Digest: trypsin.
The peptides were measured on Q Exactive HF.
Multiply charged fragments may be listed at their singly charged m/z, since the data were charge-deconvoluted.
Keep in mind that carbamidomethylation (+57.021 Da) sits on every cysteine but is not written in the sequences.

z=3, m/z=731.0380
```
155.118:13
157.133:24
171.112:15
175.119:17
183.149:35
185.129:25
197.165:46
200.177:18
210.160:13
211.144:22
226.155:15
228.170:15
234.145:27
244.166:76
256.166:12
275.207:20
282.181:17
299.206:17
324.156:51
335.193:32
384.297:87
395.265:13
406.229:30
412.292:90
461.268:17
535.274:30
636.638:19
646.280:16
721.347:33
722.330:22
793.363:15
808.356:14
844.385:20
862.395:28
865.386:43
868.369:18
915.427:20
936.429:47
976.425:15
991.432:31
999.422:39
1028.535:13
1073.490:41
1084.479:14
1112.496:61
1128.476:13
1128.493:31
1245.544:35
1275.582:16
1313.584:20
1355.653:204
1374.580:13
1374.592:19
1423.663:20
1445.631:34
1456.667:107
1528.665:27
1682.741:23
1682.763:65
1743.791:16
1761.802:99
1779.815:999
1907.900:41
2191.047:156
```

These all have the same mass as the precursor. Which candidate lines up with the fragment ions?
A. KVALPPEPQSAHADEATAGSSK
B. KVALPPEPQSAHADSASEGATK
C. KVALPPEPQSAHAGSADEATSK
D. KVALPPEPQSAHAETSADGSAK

C (KVALPPEPQSAHAGSADEATSK). How many b and y ions match? 11 for A, 10 for B, 15 for C and 10 for D.

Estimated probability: 99%
Assigned peaks: 1779.815 [y(18)]; 1456.667 [y(15)]; 1761.802 [y(18)-H2O]; 412.292 [b(4)]; 384.297 [a(4)]; 1682.763 [y(17)]; 324.156 [int. PPE]; 936.429 [y(10)]; 865.386 [y(9)]; 1073.490 [y(11)]; 721.347 [y(7)]; 335.193 [y(3)]; 406.229 [y(4)]; 535.274 [y(5)]; 234.145 [y(2)]; 185.129 [int. AL]; 157.133 [int. AL-CO]; 211.144 [b(2)-NH3]; 200.177 [a(2)]; 299.206 [b(3)]; 282.181 [b(3)-NH3]; 171.112 [int. VA]; 228.170 [b(2)]; 793.363 [y(16) 2+]; 395.265 [b(4)-NH3]; 210.160 [b(2)-H2O]